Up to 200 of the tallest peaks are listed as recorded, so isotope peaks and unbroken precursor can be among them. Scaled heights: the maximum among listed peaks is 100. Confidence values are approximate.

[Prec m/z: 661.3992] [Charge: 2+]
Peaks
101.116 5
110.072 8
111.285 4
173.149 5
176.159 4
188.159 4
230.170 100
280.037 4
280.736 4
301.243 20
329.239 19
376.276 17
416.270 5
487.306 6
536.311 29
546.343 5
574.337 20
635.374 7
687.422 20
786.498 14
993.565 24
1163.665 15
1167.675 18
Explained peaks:
- 376.276: y1
- 536.311: y2
- 635.374: y3
- 993.565: y7
- 329.239: b1
- 416.270: b2
- 487.306: b3
- 574.337: b4
- 687.422: b5
- 786.498: b6
- 301.243: a1
- 546.343: a4
- 230.170: cleaved tag
Peptide: (tmt)-VSASLVC(cam)K(tmt)
Confidence: firm, 99%
Lower-ranked matches: none in contention
Modifications: a TMT 6/10/11-plex tag on the N-terminus, carbamidomethylation on C7 and a TMT 6/10/11-plex tag on K8; Precursor mass error: -0.2 ppm; Bonds covered: 7 of 7; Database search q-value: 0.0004; Source protein: Tyrosine-protein kinase HCK (HCK, P08631); Protein's organism: Homo sapiens; Cleavage: one end was not made by the enzyme

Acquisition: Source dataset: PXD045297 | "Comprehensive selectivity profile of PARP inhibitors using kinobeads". The specimen is from Homo sapiens. Kinobeads competition pull-down with PARP inhibitors (olaparib, talazoparib, niraparib) in a lysate mix of human cell lines and placenta, in a 9-point dose-response with TMT quantification. The aim is to find kinase off-targets of each inhibitor. Sample conditions: material: lysate mix of HEK293, K-562, HepG2 cells and placenta; method: kinobeads pull-down, TMT labelled. Cleavage enzyme: trypsin.